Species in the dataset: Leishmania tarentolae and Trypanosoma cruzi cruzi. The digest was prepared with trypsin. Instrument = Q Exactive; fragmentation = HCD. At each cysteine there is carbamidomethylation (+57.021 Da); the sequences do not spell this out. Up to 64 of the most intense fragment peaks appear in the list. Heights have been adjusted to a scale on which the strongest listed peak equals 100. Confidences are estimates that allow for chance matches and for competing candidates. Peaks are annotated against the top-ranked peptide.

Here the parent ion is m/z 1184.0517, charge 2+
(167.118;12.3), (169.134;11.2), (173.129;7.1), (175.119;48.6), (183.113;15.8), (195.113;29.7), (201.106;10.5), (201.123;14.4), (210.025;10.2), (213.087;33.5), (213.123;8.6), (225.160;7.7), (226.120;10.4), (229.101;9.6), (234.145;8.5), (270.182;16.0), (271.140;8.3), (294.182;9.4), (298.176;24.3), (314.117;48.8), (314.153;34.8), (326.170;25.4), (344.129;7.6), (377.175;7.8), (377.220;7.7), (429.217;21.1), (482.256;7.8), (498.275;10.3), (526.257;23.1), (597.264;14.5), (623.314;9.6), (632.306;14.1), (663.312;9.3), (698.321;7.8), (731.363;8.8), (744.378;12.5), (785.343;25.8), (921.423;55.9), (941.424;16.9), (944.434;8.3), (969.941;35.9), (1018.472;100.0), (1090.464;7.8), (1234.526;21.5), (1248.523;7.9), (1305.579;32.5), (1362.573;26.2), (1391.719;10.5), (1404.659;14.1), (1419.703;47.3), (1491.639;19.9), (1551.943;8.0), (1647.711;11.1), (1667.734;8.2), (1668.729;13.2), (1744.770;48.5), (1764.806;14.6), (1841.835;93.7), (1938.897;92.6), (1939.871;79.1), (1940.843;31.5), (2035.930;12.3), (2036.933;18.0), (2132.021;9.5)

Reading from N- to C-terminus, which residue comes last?
R (arginine).

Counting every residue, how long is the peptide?
Residues: 24.

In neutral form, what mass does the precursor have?
Mass (neutral) 2366.089 Da, computed as (m/z − 1.00728) × 2.

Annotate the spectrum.
175.119 y1 +R | 377.175 y3 +SD | 597.264 y5 +GY | 698.321 y6 +T | 785.343 y7 +S | 941.424 y9 +GV | 1305.579 y13 | 1404.659 y14 +V | 1647.711 y17 +GGE | 1744.770 y18 +P | 1841.835 y19 +P | 921.423 y19²⁺ | 1938.897 y20 +P | 969.941 y20²⁺ | 2035.930 y21 +P | 1018.472 y21²⁺ | 201.123 b2 +VT | 429.217 b4 +MP | 623.314 b6 +PP | 183.113 b2-H2O | 314.153 b3-H2O | 173.129 a2 | 167.118 PP-CO internal | 195.113 PP internal | 201.106 MP-CO internal | 229.101 MP internal | 2036.933 y21 isotope

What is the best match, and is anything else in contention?
VTMPPPPGGEVGGSYGVSTGYSDR [99%]

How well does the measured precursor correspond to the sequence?
m/z calculated: 1184.0497. Resulting error: +1.7 ppm.

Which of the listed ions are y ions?
y1, y3, y5, y6, y7, y9, y13, y14, y17, y18, y19, y20 and y21.

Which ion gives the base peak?
That's y21²⁺ at m/z 1018.472, in other words the last 21 residues (PPPPGGEVGGSYGVSTGYSDR), charge 2+.

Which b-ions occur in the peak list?
b2, b4 and b6.